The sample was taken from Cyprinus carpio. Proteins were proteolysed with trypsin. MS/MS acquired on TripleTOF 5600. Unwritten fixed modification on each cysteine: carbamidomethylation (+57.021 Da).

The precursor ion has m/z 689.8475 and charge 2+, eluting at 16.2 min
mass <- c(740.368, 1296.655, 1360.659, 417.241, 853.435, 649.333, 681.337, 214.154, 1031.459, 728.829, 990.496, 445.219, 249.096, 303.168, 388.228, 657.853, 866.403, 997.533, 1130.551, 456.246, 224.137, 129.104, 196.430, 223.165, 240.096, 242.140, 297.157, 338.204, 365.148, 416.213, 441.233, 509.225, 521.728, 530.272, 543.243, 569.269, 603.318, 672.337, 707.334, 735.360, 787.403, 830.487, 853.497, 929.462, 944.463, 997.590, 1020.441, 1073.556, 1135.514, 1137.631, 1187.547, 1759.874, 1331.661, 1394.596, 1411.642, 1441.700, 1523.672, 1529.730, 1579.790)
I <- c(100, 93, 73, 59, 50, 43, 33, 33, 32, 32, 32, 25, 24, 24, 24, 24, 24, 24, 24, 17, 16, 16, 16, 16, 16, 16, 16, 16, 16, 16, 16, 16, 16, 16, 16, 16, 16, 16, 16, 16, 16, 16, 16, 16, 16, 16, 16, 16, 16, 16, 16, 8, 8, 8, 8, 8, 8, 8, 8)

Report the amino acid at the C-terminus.
Arginine, R.

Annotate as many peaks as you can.
a2: 214.154
b2-H2O: 224.137
y3: 417.241
y9 2+: 569.269
p-NH3 2+: 681.337
y6: 740.368
y7: 853.435
y8: 990.496
b10-NH3: 1187.547

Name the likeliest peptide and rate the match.
* QLM(ox)HLHADLER (0.99)

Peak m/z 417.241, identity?
m/z 417.241: y3, the last 3 residues (LER), charge 1+.

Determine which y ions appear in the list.
y3, y6, y7, y8 and y9.